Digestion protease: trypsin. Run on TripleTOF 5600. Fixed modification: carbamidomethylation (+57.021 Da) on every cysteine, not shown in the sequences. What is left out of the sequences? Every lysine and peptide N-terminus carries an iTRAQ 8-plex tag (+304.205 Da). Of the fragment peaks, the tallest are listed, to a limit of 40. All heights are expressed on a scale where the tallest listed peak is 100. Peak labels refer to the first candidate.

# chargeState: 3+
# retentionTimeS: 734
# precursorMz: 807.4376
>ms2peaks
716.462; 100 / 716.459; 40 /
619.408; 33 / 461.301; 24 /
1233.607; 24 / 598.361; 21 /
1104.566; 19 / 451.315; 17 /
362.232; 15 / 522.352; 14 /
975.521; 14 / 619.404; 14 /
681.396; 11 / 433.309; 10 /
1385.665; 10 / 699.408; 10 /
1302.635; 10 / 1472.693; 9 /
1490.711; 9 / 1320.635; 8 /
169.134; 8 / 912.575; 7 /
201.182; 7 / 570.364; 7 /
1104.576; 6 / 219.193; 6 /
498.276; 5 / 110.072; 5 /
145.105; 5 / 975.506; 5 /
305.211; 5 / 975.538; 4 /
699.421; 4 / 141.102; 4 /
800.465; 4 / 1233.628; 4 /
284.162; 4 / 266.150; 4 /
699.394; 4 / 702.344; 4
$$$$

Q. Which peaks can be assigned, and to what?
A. y1 (451.315) | y2 (522.352) | y3 (619.408) | y4 (716.462) | y6 (912.575) | b1 (362.232) | b2 (461.301) | b3 (598.361) | b4 (699.408) | b6 (975.521) | b7 (1104.566) | b8 (1233.607) | b9 (1320.635) | y4-NH3 (699.421) | b4-H2O (681.396) | b9-H2O (1302.635) | b10-H2O²⁺ (702.344) | b11-H2O (1490.711) | a2 (433.309) | a3 (570.364) | internal PPA (266.150) | internal SPV (284.162) | H immonium (110.072) | cleaved tag (305.211)

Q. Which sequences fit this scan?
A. GVHTFEEESTSPVPPAK
How sure: 99%

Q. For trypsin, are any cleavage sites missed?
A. There are none.